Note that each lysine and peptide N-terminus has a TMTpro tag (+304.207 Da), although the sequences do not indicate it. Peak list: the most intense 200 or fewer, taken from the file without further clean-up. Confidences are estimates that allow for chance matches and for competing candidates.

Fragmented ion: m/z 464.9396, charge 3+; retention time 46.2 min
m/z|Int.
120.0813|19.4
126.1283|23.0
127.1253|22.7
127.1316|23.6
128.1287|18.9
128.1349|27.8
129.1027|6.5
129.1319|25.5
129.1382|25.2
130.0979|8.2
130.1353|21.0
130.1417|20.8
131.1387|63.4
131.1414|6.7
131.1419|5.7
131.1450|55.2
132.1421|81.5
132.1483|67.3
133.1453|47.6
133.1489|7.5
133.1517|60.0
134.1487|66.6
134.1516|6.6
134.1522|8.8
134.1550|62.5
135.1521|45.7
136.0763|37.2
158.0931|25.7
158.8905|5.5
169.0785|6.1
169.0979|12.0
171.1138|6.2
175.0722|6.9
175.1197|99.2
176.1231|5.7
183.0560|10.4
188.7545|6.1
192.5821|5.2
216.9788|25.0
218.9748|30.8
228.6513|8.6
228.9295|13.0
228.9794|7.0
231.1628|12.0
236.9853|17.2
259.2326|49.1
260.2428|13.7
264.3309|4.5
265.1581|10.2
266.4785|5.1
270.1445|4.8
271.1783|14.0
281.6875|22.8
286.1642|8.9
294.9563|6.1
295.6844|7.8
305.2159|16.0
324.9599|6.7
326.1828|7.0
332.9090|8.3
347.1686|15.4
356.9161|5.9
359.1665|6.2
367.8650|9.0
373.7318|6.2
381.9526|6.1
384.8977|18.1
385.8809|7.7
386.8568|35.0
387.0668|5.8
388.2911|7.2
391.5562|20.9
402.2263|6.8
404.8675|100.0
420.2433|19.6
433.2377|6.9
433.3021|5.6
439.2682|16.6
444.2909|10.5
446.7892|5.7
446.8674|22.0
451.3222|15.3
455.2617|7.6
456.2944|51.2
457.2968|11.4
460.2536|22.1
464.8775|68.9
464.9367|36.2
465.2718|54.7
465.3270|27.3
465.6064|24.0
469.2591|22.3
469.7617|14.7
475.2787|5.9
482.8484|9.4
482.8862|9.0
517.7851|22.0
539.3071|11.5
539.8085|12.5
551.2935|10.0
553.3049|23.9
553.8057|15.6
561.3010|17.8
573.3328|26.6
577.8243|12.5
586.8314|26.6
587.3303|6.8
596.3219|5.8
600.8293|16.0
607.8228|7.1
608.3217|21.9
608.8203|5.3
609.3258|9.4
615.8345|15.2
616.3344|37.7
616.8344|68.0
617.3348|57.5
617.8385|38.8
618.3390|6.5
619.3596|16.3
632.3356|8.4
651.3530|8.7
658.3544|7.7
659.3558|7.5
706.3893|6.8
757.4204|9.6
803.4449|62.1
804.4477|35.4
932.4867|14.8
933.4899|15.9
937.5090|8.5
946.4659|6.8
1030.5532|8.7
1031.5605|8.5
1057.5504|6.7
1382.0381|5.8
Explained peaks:
  175.12 y1
  132.14 tag reporter
  132.15 tag reporter
  134.15 tag reporter
  131.14 tag reporter
  134.16 tag reporter
  803.44 y7
  133.15 tag reporter
  131.15 tag reporter
  465.27 precursor(3+)+i
  456.29 y4
  133.15 tag reporter
  135.15 tag reporter
  136.08 immonium Y
  464.94 precursor(3+)
  804.45 y7+i
  128.13 tag reporter
  573.33 b2-NH3
  158.09 y1-NH3
  129.13 tag reporter
  129.14 tag reporter
  465.61 precursor(3+)+2i
  553.30 b7(2+)
  127.13 tag reporter
  126.13 tag reporter
  127.13 tag reporter
  469.26 b5(2+)
  460.25 b5-H2O(2+)
  517.79 b6(2+)
  130.14 tag reporter
  130.14 tag reporter
  128.13 tag reporter
  439.27 y4-NH3
  619.36 y5
  305.22 tag ion
  933.49 y8+i
  553.81 b7(2+)+i
  932.49 y8
  469.76 b5(2+)+i
  271.18 y2-NH3
  231.16 b1(2+)
  457.30 y4+i
  757.42 b4-NH3
  134.15 tag reporter
  228.65 y4(2+)
  937.51 b5
  295.68 b2(2+)
  133.15 tag reporter
  402.23 y7(2+)
  706.39 y6
  131.14 tag reporter
  134.15 tag reporter
  131.14 tag reporter
  176.12 y1+i
Possible peptides:
  REPSYPALR: 0.99
Calculated monoisotopic mass: 1391.7846 Da; Error: +8.9 ppm; Share of listed intensity explained: 55%; Precursor neutral mass: 1391.797 Da; Residues the ladder does not order: none

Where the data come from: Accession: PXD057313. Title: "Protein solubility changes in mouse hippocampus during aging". The sample derives from Mus musculus. Proteins were cut into peptides with trypsin. Instrument = Orbitrap Exploris 480; fragmentation = HCD.